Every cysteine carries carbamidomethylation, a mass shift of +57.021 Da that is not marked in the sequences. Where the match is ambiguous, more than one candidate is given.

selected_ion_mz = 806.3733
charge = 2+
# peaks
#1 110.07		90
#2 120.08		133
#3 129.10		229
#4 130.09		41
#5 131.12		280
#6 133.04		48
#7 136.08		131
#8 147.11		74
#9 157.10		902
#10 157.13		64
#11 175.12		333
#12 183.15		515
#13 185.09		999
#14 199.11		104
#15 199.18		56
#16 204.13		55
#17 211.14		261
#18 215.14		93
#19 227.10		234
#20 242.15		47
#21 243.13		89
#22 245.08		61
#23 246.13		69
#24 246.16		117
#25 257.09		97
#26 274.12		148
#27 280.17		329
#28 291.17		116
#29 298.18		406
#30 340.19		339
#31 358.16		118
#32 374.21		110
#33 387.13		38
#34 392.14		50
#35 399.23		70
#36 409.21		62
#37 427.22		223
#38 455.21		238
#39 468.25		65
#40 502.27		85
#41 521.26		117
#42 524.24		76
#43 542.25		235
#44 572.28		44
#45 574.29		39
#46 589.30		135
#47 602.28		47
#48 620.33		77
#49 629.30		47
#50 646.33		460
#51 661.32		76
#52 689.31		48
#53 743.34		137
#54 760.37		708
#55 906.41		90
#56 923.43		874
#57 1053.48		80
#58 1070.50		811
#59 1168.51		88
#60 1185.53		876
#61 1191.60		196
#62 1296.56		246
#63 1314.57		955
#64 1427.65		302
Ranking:
1. SPIEDFYNGSQQAR (confident)
PTMs: none
Precursor mass error: -0.3 ppm
Share of listed intensity explained: 84%
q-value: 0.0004
Residues whose order the peaks leave open: S1-P2
Annotated peaks: [(120.08, "immonium F"), (136.08, "immonium Y"), (157.10, "a2"), (175.12, "y1"), (183.15, "internal PI-CO"), (185.09, "b2"), (211.14, "internal PI"), (215.14, "internal IE-CO"), (243.13, "internal IE"), (245.08, "internal ED"), (246.16, "y2"), (280.17, "b3-H2O"), (298.18, "b3"), (340.19, "internal PIE"), (358.16, "internal IED"), (374.21, "y3"), (392.14, "internal EDF"), (399.23, "a4"), (409.21, "b4-H2O"), (427.22, "b4"), (455.21, "internal PIED"), (502.27, "y4"), (524.24, "b5-H2O"), (542.25, "b5"), (572.28, "y5-NH3"), (589.30, "y5"), (602.28, "internal PIEDF"), (629.30, "y6-NH3"), (646.33, "y6"), (661.32, "a6"), (689.31, "b6"), (743.34, "y7-NH3"), (760.37, "y7"), (906.41, "y8-NH3"), (923.43, "y8"), (1053.48, "y9-NH3"), (1070.50, "y9"), (1168.51, "y10-NH3"), (1185.53, "y10"), (1296.56, "y11-H2O"), (1314.57, "y11"), (1427.65, "y12")]

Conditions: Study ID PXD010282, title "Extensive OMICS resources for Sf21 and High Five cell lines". The study's record names Spodoptera frugiperda and Trichoplusia ni. Conditions of this sample: strain: Sf21; material: cells; extract: tryptic peptides, high pH reversed-phase prefractionated; method: MaxQuant Andromeda peak list, HCD FTMS. Peptides were produced with trypsin as the protease. Note that fragments of known charge are reported as if singly charged.